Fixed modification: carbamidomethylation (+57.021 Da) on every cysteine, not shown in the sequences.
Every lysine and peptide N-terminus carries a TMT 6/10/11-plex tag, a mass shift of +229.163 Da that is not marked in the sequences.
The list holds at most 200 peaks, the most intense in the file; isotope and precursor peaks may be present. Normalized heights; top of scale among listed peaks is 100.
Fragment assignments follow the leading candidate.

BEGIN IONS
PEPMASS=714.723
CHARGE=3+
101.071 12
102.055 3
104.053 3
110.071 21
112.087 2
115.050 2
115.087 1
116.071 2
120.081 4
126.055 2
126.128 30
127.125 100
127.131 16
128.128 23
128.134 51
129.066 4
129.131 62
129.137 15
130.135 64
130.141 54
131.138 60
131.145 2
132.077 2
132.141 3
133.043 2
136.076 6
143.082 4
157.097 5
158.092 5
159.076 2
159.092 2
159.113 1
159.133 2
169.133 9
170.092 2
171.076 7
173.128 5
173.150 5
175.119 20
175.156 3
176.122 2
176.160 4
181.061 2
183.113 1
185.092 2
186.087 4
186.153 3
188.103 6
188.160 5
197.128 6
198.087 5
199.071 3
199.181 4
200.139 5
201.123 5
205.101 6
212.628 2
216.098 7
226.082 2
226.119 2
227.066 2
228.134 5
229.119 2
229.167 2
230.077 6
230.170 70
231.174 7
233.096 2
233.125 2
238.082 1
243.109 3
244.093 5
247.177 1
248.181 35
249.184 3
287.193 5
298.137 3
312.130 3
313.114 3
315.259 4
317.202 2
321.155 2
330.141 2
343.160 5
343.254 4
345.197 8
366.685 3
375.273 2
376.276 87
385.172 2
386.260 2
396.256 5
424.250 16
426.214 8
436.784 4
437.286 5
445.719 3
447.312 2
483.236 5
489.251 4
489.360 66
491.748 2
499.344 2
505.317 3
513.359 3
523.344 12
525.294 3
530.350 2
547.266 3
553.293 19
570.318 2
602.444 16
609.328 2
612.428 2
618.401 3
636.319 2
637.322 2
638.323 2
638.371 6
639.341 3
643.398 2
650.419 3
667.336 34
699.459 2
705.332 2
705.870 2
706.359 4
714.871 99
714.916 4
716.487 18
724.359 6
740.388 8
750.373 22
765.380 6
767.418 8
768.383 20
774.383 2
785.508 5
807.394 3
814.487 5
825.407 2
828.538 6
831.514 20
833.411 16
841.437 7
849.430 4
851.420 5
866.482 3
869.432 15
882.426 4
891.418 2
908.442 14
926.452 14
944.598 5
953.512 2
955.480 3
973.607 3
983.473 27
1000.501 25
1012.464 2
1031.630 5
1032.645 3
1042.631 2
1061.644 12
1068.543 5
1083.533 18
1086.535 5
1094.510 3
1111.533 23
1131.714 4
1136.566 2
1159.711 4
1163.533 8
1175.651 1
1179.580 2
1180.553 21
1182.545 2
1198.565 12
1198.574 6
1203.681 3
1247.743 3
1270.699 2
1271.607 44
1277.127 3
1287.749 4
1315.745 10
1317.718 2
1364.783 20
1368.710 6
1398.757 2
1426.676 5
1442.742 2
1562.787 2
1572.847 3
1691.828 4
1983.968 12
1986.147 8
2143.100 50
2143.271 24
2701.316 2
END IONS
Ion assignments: {"376.276": "y(1)", "489.360": "y(2)", "602.444": "y(3)", "716.487": "y(4)", "831.514": "y(5)", "944.598": "y(6)", "1031.630": "y(7)", "287.193": "b(1)", "424.250": "b(2)", "212.628": "b(2)++", "553.293": "b(3)", "667.336": "b(4)", "768.383": "b(5)", "869.432": "b(6)", "926.452": "b(7)", "983.473": "b(8)", "1111.533": "b(9)", "1198.565": "b(10)", "1426.676": "b(12)", "699.459": "y(4)-NH3", "814.487": "y(5)-NH3", "1572.847": "y(13)-NH3", "750.373": "b(5)-H2O", "851.420": "b(6)-H2O", "426.214": "b(6)-H2O++", "908.442": "b(7)-H2O", "483.236": "b(8)-H2O++", "1094.510": "b(9)-NH3", "547.266": "b(9)-H2O++", "1180.553": "b(10)-H2O", "705.332": "b(12)-NH3++", "396.256": "a(2)", "525.294": "a(3)", "639.341": "a(4)", "740.388": "a(5)", "841.437": "a(6)", "955.480": "a(8)", "1083.533": "a(9)", "115.050": "int. GG", "158.092": "int. GQ-CO", "159.076": "int. TG", "173.128": "int. SL-CO", "183.113": "int. SL-H2O", "186.087": "int. GQ", "188.103": "int. NT-CO", "198.087": "int. NT-H2O", "200.139": "int. NL-CO", "201.123": "int. SL", "216.098": "int. NT", "226.082": "int. EN-H2O", "228.134": "int. NL", "229.119": "int. LD", "230.077": "int. DN", "243.109": "int. GGQ", "244.093": "int. EN", "330.141": "int. GGQS", "343.160": "int. LDN", "101.071": "immonium Q", "102.055": "immonium E", "110.071": "immonium H", "230.170": "cleaved tag", "126.128": "reporter", "127.125": "reporter", "127.131": "reporter", "128.128": "reporter", "128.134": "reporter", "129.131": "reporter", "129.137": "reporter", "130.135": "reporter", "130.141": "reporter", "131.138": "reporter", "131.145": "reporter", "132.141": "reporter iso1", "231.174": "cleaved tag iso1"}
Shortlist:
1. GHENTTGGQSLDNLIK [99%]
Bonds covered: 15 of 15; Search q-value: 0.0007; Protein match: Isoform 3 of Sciellin (SCEL, O95171-3); Residues: 338-353; Organism: Homo sapiens; Measured neutral mass: 2141.147 Da; Order not shown by the fragments: none

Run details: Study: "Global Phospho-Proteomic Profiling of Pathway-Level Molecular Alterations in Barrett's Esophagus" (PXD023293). The material is from Homo sapiens. Recorded for this sample: material: esophageal biopsy; multiplexed: Barrett's esophagus, paired adjacent normal and non-Barrett's control biopsies. enzyme=trypsin. MS instrument: Q Exactive HF-X. Note that fragments of known charge are reported as if singly charged.